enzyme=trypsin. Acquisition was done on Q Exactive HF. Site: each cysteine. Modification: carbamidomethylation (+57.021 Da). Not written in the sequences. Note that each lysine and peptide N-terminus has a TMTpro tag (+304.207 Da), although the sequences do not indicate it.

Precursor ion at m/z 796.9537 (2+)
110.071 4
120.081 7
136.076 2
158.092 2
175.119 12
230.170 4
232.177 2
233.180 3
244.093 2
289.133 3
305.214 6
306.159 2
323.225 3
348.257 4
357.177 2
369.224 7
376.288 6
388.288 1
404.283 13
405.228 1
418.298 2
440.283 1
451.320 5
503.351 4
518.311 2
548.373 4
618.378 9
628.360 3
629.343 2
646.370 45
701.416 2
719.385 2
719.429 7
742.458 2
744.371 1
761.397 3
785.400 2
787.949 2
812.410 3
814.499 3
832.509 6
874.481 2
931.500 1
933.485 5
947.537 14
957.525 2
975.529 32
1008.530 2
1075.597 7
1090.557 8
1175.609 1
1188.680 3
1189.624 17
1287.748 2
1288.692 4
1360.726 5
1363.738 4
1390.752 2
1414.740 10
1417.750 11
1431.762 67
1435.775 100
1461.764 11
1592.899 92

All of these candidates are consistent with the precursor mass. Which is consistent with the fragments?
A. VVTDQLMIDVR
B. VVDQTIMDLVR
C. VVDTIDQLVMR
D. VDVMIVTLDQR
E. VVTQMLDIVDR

C. Matched b and y ions: 7 for A, 7 for B, 19 for C, 5 for D and 5 for E.

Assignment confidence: secure
Marked peaks:
158.092: y1-NH3
175.119: y1
289.133: y2-NH3
305.214: intact tag
306.159: y2
357.177: int IDQ
376.288: a1
404.283: b1
405.228: y3
503.351: b2
518.311: y4
618.378: b3
629.343: y5-NH3
646.370: y5
701.416: b4-H2O
719.429: b4
744.371: y6-NH3
761.397: y6
787.949: precursor-H2O(2+)
814.499: b5-H2O
832.509: b5
874.481: y7
947.537: b6
957.525: y8-H2O
975.529: y8
1075.597: b7
1090.557: y9
1188.680: b8
1189.624: y10
1287.748: b9
1592.899: precursor